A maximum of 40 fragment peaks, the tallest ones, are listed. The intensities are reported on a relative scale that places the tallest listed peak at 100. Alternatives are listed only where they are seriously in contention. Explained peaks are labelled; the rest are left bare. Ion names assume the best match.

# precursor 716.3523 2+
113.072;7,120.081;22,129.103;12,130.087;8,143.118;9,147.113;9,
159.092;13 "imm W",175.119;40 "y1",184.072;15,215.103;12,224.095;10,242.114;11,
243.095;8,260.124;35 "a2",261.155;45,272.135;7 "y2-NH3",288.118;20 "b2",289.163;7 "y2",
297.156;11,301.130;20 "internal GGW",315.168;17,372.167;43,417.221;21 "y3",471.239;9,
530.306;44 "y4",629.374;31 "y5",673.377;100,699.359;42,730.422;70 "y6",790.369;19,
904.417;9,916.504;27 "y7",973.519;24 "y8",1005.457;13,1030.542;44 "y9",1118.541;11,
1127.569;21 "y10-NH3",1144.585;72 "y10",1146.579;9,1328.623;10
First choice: (+57.02)-TENGGWTVIQNR (confidence 50%) / TE(+57.02)NGGWTVIQNR (confidence 25%) / another sequence or form (confidence 25%)
The doubt is over which residue is modified.

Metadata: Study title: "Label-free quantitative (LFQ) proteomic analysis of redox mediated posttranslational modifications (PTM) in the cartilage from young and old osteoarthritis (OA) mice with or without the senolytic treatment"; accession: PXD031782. Taxonomy: Mus musculus. Recorded for this sample: strain: C57BL/6; material: knee joint cartilage; health: osteoarthritis (anterior cruciate ligament transection). Proteolysis: trypsin. The spectra were recorded on Q Exactive HF.